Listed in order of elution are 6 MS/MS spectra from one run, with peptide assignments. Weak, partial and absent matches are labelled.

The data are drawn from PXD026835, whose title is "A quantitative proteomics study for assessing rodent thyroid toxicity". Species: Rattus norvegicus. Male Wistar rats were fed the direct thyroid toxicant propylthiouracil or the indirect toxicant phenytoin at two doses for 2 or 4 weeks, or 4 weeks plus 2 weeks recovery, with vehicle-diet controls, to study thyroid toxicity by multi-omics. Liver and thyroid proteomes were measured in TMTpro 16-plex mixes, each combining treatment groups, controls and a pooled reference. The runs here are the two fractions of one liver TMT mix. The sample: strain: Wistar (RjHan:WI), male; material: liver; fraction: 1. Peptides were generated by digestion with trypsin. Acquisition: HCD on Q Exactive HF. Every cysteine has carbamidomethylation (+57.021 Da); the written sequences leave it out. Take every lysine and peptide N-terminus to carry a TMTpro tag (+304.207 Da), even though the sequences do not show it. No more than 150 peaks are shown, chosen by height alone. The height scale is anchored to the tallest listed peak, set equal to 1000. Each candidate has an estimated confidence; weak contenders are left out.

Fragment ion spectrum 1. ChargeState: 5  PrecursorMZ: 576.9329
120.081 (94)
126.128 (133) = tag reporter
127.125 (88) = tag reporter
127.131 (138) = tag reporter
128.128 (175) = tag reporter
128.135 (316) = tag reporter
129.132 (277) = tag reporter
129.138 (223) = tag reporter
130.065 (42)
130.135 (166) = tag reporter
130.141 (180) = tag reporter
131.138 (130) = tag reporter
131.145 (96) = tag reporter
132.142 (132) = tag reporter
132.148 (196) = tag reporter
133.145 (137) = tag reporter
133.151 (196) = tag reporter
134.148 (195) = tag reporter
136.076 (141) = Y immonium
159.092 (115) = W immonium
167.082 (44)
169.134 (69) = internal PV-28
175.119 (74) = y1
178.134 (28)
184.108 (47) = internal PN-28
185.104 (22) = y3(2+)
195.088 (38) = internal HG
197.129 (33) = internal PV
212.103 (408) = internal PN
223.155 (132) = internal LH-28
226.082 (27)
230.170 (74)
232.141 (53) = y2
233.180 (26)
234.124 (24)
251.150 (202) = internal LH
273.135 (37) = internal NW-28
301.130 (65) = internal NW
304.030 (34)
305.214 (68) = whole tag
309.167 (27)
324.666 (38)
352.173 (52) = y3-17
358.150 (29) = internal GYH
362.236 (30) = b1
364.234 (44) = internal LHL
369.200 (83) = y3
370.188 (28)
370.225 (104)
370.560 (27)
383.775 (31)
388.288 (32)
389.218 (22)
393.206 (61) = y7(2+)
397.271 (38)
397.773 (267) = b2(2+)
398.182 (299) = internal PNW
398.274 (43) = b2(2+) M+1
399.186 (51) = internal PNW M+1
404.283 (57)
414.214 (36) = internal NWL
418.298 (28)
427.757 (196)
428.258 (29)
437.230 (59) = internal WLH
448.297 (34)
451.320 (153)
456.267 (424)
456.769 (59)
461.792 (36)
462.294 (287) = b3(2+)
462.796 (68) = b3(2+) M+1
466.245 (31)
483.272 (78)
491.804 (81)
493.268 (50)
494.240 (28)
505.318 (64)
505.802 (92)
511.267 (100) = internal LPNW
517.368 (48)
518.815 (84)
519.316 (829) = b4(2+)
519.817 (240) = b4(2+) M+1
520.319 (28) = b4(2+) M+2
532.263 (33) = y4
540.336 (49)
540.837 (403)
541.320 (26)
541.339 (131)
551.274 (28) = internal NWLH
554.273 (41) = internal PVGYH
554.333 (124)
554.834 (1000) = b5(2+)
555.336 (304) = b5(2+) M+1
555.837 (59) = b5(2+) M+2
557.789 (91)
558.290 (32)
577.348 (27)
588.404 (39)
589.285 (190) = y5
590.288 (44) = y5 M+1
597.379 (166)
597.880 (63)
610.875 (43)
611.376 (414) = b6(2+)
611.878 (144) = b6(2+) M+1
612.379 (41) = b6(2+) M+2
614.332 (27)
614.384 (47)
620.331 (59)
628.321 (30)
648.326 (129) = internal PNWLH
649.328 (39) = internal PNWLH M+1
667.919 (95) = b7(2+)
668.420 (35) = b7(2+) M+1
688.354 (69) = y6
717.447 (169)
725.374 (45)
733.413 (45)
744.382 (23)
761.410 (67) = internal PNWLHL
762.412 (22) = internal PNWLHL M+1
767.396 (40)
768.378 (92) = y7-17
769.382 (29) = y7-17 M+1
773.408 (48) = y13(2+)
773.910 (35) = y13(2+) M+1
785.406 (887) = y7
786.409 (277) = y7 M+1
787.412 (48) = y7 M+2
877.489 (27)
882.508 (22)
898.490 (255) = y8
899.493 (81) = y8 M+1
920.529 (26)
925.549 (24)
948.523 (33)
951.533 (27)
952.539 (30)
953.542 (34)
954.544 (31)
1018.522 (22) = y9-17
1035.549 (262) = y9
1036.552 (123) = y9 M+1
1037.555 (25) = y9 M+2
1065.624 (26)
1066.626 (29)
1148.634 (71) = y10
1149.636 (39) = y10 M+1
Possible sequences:
#1 GKENALLPNWLHLPVGYHGR at M+1, 99%
Matched intensity: 74% | Protein's organism: Rattus norvegicus | Neutral mass: 2879.628 Da (M+1 peak)

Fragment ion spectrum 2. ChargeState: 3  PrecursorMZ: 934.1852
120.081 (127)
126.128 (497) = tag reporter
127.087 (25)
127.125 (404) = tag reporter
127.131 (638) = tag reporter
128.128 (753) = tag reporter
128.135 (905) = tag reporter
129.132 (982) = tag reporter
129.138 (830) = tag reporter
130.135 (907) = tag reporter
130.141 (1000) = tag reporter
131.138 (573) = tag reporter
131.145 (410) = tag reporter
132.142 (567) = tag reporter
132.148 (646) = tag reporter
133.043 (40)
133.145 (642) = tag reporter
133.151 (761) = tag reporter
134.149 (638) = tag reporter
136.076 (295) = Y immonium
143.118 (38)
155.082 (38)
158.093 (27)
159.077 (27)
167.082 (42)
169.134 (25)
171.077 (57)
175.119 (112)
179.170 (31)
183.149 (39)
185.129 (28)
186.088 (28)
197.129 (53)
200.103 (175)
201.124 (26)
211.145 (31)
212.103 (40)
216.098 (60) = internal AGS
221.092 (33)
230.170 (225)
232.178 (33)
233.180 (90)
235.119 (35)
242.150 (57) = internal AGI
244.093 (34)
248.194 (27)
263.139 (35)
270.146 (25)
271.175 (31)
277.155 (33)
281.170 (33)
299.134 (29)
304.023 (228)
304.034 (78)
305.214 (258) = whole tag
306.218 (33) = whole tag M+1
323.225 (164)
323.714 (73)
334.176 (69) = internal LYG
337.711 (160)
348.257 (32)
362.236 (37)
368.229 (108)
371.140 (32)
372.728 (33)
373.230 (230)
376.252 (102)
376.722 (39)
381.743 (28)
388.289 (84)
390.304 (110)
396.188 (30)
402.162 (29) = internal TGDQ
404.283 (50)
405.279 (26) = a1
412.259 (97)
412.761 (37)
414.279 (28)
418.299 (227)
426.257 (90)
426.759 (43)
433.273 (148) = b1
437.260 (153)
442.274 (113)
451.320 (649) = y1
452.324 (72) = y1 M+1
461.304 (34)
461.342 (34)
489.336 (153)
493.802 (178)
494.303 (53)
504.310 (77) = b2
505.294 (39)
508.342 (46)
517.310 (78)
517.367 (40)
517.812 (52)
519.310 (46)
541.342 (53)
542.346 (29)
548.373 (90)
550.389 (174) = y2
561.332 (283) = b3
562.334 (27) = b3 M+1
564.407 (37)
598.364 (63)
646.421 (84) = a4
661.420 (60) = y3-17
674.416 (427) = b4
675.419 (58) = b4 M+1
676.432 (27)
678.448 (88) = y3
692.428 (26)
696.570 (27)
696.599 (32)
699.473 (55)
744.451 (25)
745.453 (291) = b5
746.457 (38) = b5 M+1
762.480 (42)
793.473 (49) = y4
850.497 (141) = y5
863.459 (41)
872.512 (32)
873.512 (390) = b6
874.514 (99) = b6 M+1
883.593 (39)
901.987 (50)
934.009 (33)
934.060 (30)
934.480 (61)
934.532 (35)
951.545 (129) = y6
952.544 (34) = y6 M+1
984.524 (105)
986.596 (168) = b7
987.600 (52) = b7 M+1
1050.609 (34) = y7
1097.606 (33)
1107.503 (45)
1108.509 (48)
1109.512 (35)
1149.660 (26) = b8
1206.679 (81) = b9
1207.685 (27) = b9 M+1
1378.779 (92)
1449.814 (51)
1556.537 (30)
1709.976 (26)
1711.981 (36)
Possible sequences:
#1 QAGIAQLYGIAGSTN[+0.9840]VTGDQVK, 75%
#2 QAGIAQLYGIAGSTNVTGDQVK at M+1, 15%
Protein's organism: Rattus norvegicus | Neutral mass: 2799.534 Da

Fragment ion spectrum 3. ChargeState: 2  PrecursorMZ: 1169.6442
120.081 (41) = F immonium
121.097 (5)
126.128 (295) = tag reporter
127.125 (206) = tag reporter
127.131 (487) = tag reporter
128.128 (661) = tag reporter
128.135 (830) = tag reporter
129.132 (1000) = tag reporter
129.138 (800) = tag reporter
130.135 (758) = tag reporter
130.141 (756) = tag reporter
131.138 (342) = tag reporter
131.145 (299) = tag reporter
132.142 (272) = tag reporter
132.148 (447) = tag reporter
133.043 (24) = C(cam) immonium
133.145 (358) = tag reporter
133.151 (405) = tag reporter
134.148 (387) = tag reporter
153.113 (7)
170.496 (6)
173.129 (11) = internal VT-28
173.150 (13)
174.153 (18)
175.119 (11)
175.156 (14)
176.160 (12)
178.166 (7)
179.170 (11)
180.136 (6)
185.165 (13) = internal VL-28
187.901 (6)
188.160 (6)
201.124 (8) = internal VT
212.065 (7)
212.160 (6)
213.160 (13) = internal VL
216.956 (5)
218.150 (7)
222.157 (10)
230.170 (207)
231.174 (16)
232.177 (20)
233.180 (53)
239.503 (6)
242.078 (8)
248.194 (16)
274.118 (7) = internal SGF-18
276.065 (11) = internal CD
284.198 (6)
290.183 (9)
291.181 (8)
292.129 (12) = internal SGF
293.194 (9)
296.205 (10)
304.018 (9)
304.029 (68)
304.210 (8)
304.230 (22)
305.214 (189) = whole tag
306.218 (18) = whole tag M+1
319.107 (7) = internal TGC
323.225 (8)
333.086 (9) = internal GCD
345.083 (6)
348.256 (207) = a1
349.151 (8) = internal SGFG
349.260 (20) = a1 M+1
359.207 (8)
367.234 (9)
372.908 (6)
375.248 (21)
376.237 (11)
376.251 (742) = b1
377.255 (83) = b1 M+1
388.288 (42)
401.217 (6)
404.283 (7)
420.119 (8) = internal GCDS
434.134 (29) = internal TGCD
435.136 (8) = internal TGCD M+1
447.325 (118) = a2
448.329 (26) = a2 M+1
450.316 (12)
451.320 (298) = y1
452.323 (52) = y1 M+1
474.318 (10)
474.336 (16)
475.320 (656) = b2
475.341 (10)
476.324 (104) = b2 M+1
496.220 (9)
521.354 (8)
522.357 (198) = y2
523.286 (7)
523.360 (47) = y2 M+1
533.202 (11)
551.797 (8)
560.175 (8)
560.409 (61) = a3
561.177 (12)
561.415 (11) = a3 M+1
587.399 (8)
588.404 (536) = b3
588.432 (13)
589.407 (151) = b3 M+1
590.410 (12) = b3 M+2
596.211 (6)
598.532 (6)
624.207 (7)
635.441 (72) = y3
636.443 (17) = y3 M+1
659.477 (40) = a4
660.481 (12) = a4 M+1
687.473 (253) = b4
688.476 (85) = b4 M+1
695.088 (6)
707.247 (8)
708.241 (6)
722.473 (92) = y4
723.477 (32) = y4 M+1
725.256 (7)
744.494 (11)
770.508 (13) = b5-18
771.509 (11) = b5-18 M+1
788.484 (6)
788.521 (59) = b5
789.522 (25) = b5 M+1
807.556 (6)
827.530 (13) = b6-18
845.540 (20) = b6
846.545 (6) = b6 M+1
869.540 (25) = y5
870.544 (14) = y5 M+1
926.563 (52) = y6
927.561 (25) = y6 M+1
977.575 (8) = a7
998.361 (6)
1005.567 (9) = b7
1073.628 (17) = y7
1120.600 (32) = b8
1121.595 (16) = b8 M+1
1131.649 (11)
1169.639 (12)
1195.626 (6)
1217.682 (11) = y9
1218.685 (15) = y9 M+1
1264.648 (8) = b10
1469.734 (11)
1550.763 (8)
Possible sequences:
#1 AVLVTGCDSGFGFSLAK at M+1, 99%
Matched intensity: 93% | Protein's organism: Rattus norvegicus | Neutral mass: 2337.274 Da (M+1 peak)

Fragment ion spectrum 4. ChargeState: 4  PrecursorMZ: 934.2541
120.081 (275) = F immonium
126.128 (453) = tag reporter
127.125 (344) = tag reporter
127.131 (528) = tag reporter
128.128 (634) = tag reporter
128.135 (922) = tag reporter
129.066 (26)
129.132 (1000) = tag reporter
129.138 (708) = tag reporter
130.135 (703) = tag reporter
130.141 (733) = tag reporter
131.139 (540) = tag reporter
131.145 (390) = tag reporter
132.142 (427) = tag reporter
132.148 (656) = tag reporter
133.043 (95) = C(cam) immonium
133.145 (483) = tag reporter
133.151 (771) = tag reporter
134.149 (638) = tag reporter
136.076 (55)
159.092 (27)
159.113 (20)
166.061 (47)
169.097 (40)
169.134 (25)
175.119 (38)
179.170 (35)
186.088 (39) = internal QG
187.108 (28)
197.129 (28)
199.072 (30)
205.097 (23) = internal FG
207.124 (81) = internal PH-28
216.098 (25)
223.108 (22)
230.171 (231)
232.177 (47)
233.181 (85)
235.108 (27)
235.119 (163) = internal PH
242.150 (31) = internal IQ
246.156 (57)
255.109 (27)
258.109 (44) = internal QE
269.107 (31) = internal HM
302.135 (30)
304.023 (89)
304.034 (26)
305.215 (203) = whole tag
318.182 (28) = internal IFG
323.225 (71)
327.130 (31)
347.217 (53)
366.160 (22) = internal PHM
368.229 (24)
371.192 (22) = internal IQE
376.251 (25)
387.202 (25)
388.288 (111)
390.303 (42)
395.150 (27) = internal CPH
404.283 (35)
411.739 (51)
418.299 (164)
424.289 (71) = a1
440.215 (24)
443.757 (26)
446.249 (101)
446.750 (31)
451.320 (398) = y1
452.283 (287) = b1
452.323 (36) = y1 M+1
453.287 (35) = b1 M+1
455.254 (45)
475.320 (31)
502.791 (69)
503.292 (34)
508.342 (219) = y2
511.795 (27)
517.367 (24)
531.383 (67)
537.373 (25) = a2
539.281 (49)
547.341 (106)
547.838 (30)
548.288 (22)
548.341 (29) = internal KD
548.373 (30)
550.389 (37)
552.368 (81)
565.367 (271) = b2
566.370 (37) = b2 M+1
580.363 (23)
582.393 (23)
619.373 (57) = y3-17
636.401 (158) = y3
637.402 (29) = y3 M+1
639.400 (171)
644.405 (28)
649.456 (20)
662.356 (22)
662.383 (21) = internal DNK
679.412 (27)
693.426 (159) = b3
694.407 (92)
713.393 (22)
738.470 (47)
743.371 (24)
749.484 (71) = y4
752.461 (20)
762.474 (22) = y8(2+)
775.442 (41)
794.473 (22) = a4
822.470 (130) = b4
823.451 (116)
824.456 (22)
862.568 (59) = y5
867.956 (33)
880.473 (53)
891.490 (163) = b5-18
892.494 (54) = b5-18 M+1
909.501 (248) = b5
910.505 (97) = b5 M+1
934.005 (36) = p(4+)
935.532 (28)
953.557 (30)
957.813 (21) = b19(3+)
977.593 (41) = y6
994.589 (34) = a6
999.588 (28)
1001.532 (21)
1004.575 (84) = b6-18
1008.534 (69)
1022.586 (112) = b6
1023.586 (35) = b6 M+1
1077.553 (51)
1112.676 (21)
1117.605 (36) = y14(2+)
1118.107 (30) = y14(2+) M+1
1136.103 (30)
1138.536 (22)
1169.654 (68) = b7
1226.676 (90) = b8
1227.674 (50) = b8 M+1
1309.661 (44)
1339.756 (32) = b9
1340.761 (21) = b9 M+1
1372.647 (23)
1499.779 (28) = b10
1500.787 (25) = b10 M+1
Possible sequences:
#1 FIQESIFGLCPHMTEDNKDLIQGK at M+1, 99%
Matched intensity: 80% | Protein's organism: Rattus norvegicus | Neutral mass: 3732.987 Da (M+1 peak)

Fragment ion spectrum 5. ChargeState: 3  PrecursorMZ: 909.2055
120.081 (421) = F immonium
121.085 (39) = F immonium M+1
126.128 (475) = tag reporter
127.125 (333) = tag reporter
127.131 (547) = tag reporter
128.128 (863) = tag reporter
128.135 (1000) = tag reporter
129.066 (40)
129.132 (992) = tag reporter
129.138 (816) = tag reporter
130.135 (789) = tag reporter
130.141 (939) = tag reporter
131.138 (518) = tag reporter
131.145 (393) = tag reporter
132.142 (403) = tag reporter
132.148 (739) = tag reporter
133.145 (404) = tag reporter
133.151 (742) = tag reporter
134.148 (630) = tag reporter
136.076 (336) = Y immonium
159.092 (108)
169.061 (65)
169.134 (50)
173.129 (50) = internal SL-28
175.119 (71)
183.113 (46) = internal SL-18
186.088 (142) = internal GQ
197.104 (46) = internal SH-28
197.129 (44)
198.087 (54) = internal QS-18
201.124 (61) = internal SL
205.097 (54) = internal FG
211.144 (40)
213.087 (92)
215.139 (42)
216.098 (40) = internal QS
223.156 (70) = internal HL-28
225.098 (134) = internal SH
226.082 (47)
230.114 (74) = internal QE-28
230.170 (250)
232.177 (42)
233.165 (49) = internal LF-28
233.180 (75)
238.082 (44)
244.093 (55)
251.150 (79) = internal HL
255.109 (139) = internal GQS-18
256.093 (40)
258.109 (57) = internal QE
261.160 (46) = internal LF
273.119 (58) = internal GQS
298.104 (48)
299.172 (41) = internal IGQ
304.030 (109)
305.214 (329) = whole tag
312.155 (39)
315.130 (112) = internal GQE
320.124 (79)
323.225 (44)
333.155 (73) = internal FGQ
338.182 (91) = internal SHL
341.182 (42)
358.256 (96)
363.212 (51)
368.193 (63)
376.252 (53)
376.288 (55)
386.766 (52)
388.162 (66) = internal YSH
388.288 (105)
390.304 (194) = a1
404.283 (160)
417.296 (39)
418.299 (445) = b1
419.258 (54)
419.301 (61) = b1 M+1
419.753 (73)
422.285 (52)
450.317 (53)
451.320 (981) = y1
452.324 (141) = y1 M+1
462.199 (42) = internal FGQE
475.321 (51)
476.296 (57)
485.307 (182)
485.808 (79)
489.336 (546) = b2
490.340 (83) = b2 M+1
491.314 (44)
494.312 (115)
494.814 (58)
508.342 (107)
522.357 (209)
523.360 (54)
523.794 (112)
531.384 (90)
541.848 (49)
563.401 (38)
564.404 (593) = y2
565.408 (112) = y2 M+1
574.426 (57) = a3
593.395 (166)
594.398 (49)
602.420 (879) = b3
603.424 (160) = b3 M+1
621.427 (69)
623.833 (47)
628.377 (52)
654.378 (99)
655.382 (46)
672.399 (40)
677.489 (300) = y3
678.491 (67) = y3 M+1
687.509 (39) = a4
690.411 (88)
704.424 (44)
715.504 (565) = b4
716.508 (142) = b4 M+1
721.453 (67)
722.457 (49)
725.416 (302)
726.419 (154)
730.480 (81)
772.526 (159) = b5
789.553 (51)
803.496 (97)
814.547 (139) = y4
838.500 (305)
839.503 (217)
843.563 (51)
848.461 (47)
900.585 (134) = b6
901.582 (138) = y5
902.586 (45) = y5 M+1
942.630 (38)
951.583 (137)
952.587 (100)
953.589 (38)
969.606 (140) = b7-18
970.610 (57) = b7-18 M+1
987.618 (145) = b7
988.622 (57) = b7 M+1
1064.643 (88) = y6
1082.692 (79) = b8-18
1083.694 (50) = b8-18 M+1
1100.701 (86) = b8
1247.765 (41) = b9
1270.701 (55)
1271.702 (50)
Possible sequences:
#1 LALIGQSLFGQEVYSHLLK at M+1, 99%
Matched intensity: 77% | Neutral mass: 2724.595 Da (M+1 peak)

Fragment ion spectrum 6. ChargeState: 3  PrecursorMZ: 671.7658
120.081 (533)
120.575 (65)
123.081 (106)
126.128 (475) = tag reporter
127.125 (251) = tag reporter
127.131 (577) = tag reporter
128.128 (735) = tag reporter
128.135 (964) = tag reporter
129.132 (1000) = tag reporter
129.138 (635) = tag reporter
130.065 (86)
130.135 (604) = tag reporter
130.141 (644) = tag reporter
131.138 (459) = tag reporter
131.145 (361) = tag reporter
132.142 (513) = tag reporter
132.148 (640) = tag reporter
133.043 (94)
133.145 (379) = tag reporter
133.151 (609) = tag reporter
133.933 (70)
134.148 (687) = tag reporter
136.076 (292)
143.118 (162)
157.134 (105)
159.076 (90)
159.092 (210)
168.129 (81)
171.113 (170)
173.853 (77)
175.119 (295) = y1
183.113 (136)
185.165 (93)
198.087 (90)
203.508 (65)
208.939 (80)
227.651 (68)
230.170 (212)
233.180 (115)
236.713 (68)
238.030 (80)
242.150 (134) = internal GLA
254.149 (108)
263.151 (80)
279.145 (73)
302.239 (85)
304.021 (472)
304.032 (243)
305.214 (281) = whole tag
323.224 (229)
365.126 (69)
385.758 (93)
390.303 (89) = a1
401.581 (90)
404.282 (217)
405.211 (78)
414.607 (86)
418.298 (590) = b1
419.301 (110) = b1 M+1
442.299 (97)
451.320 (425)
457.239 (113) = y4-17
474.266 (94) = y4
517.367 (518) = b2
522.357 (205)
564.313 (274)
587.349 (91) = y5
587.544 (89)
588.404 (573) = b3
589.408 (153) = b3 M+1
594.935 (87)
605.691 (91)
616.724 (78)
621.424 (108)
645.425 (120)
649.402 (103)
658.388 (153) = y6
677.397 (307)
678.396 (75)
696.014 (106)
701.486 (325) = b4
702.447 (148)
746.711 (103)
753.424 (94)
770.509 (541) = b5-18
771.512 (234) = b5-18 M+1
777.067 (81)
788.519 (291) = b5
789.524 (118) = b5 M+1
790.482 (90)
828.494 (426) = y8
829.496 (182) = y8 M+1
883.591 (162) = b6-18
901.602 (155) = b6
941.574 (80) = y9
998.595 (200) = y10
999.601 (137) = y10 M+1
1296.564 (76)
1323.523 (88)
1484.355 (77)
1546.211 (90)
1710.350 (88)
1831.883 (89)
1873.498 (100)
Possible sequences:
#1 LVALSLLGIGLALLGER at M+1, 99%
Matched intensity: 65% | Protein's organism: Rattus norvegicus | Neutral mass: 2012.276 Da (M+1 peak)